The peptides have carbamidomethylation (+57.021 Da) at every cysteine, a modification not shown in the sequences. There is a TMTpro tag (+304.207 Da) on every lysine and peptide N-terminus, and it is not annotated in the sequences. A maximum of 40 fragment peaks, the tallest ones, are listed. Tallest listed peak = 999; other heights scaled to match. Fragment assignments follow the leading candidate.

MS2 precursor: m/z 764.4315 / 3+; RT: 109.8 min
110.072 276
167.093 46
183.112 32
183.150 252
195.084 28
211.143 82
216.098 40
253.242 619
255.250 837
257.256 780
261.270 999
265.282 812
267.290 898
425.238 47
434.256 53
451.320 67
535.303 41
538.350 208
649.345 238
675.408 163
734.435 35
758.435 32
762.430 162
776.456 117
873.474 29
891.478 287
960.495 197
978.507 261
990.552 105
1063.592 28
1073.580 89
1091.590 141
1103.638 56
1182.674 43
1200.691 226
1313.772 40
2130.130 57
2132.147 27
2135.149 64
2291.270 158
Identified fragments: 451.320 y1 +K; 538.350 y2 +S; 675.408 y3 +H; 776.456 y4 +T; 990.552 y6 +VD; 1103.638 y7 +L; 1200.691 y8 +P; 1313.772 y9 +L; 434.256 b1 +E; 535.303 b2 +T; 649.345 b3 +N; 762.430 b4 +L; 891.478 b5 +E; 978.507 b6 +S; 1091.590 b7 +L; 1182.674 y8-H2O; 960.495 b6-H2O; 1073.580 b7-H2O; 734.435 a4; 1063.592 a7; 2291.270 p; 425.238 internal PLVD; 110.072 Imm-H
Top hit: ETNLESLPLVDTHSK (confidence 0.99)
PTMs: only the fixed ones; Chemical formula: C88[13C]14H169N21[15N]4O33; Monoisotopic mass: 2290.2666 Da; Error: +2.7 ppm; Share of listed intensity explained: 35%; Backbone bonds with an ion: 13 of 14; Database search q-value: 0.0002; Order not fixed by the main ion series: V10-D11

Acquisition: The specimen is from Cricetulus griseus. The sample: run type: fraction series; strain: CHO-K1 GS; material: cells; extract: tryptic peptides, high pH reversed-phase fraction; fraction: fraction 2. Digestion of the proteins employed trypsin. Instrument of acquisition: timsTOF Pro.